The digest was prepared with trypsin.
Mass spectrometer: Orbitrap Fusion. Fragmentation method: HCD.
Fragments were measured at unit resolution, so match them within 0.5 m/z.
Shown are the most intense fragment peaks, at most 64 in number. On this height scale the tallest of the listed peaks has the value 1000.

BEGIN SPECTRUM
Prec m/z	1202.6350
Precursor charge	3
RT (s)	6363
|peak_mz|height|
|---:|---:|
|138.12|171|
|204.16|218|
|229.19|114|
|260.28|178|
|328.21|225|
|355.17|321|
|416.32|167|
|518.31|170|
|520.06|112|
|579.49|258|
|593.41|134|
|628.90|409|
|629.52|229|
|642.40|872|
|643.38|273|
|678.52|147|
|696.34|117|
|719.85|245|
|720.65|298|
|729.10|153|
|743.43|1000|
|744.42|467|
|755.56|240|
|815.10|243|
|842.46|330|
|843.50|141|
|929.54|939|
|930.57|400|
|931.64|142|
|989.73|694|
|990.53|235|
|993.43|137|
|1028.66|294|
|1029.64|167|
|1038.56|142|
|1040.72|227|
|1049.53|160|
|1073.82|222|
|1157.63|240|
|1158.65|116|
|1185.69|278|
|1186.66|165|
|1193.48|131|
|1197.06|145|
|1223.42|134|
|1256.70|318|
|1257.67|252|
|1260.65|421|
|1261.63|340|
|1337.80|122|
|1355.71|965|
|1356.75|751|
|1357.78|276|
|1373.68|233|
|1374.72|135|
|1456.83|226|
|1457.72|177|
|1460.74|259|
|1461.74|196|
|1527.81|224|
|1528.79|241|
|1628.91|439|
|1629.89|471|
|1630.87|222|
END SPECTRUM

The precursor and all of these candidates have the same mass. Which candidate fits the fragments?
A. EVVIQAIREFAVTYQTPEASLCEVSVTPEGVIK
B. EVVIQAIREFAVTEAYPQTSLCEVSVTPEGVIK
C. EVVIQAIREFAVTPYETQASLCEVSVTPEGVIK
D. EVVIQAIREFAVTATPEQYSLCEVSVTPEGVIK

D, peptide EVVIQAIREFAVTATPEQYSLCEVSVTPEGVIK.

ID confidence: 0.98
Marked peaks: b2 229.19; y2 260.28; b3 328.21; y4 416.32; b9++ 520.06; y11++ 579.49; b10++ 593.41; b11++ 628.90; y6 642.40; y6 M+1 643.38; b12++ 678.52; b13++ 729.10; y7 743.43; y7 M+1 744.42; b15++ 815.10; y8 842.46; y8 M+1 843.50; y9 929.54; y9 M+1 930.57; y18++ 989.73; y10 1028.66; y10 M+1 1029.64; b9 1038.56; b19++ 1073.82; y11 1157.63; y11 M+1 1158.65; b10 1185.69; b10 M+1 1186.66; b11 1256.70; b11 M+1 1257.67; y12 1260.65; y12 M+1 1261.63; b12-H2O 1337.80; b12 1355.71; b12 M+1 1356.75; y13 1373.68; y13 M+1 1374.72; b13 1456.83; b13 M+1 1457.72; y14 1460.74; y14 M+1 1461.74; b14 1527.81; b14 M+1 1528.79; b15 1628.91; b15 M+1 1629.89